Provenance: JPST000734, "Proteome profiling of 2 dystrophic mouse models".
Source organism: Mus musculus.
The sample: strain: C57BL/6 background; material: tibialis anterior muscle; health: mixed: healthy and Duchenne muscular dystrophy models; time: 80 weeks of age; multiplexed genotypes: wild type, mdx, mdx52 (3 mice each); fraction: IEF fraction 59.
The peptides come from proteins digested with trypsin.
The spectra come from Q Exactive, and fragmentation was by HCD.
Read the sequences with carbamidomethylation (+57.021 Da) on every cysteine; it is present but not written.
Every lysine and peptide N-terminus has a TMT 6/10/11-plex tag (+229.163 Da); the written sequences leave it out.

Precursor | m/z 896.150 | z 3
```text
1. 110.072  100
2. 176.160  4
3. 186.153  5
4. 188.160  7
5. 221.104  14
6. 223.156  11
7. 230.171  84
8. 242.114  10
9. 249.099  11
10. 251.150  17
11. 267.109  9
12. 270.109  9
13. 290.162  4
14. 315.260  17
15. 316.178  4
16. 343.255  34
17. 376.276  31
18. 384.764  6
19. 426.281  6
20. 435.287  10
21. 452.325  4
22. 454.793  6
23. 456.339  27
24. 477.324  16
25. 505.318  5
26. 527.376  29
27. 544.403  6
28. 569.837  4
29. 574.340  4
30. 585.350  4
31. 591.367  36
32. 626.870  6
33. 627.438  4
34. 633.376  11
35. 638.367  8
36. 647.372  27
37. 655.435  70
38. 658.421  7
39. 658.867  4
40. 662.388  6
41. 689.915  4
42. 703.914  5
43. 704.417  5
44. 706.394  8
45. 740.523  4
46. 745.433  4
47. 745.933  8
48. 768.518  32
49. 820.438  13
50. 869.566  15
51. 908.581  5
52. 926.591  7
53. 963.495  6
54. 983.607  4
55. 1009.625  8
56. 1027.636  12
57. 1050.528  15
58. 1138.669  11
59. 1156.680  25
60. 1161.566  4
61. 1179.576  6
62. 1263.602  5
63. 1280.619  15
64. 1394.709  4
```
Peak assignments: 110.072 Imm-H, 223.156 int HL-CO, 230.171 tag ion, 249.099 int EH-H2O, 251.150 int HL, 267.109 int EH, 315.260 a1+, 343.255 b1+, 376.276 y1+, 456.339 b2+, 477.324 y2+, 527.376 b3+, 574.340 y3-NH3+, 591.367 y3+, 627.438 a4+, 638.367 b10-H2O++, 647.372 b10++, 655.435 b4+, 703.914 b11++, 704.417 b11++ M+1, 706.394 y4+, 740.523 a5+, 745.433 b12-H2O++, 745.933 b12-NH3++, 768.518 b5+, 820.438 y5+, 869.566 b6+, 908.581 b7-H2O+, 926.591 b7+, 963.495 y6+, 1009.625 b8-H2O+, 1027.636 b8+, 1050.528 y7+, 1138.669 b9-H2O+, 1156.680 b9+, 1161.566 y8-H2O+, 1179.576 y8+, 1263.602 y9-NH3+, 1280.619 y9+
ID: ILAQITGTEHLTESE(me)NDNTK (confidence 90%)
Mods: methylation on E15
Calculated mass: 2685.4227 Da
Explained intensity: 83%
Protein: PDZ and LIM domain protein 5 (Pdlim5, Q8CI51)
Residues: 285-304
Precursor neutral mass: 2685.428 Da
Stretches of unproven order: none